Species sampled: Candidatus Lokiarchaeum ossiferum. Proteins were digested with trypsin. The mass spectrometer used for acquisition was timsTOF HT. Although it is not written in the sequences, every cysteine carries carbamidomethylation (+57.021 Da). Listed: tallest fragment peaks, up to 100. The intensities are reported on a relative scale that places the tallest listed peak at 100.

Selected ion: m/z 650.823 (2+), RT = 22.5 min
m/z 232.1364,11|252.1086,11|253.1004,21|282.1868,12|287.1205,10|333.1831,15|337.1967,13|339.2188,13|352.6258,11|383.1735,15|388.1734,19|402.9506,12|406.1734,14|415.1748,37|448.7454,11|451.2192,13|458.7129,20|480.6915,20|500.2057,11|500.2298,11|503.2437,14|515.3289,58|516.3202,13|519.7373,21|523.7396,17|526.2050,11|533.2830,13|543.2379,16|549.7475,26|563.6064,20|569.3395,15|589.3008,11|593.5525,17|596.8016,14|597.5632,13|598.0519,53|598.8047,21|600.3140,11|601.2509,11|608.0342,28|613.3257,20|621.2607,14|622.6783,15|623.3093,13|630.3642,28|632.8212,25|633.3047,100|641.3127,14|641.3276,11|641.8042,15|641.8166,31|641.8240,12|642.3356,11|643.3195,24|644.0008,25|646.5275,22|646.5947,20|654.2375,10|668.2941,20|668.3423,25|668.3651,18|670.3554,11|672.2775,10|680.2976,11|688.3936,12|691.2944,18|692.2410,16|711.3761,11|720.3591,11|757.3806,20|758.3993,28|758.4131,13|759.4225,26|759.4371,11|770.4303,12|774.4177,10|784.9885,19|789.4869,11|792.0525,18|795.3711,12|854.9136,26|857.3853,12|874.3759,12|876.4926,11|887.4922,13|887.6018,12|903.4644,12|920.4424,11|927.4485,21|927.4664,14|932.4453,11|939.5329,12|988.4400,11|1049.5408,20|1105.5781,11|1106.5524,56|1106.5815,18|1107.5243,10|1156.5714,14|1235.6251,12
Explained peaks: 232.1364 = y2, 252.1086 = b3, 415.1748 = b4, 515.3289 = y5, 526.2050 = b5-17, 543.2379 = b5, 613.3257 = y6-17, 630.3642 = y6, 641.8166 = p-18^2, 670.3554 = y7-17, 758.4131 = y8, 1049.5408 = y10, 1106.5524 = y11
Proposed peptide: GHGYQAGN(+0.98)AIVGR (0.95)
Elemental formula: C55H85N19O18
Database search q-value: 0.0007
Protein match: Gelsolin-like domain-containing protein (NEF87_004609, A0ABY6HXS0)
Position in protein: 70-82
Protein's organism: Candidatus Lokiarchaeum
Observed mass: 1299.631 Da